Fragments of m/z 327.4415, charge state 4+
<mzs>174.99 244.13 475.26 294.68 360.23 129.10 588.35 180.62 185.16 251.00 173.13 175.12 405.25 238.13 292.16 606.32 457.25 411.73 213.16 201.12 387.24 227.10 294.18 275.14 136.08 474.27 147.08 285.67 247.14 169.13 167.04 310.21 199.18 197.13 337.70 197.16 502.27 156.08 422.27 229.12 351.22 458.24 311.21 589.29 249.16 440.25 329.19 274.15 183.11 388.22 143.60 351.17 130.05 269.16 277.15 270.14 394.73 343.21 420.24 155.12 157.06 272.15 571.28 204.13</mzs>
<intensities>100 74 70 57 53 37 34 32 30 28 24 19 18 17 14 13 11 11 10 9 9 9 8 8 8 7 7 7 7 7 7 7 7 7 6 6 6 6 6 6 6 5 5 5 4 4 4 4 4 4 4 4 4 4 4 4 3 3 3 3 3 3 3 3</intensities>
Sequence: KYLNSILN(deam)GKR
Reliability: 0.99
Calculated mass: 1305.7405 Da | Source protein: VIP peptides (VIP, P01282) | Taxon: Homo sapiens | Observed mass: 1305.737 Da | Order not shown by the fragments: K1-Y2, G9-K10
Identified fragments:
136.08,immonium Y
143.60,y_2-NH3 2+
173.13,int. SI-CO
175.12,y_1
180.62,y_3 2+
183.11,int. SI-H2O
201.12,int. SI
238.13,y_4 2+
249.16,int. YL-CO
274.15,b_2-H2O
275.14,b_2-NH3
277.15,int. YL
292.16,b_2
294.68,y_5 2+
343.21,y_3-NH3
351.22,y_6 2+
360.23,y_3
387.24,b_3-H2O
388.22,b_3-NH3
394.73,y_7 2+
405.25,b_3
457.25,y_4-H2O
458.24,y_4-NH3
475.26,y_4
502.27,b_4-NH3
588.35,y_5
589.29,b_5-NH3
606.32,b_5

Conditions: Organism(s): Homo sapiens. For digestion, trypsin was used. Dissociation method: HCD.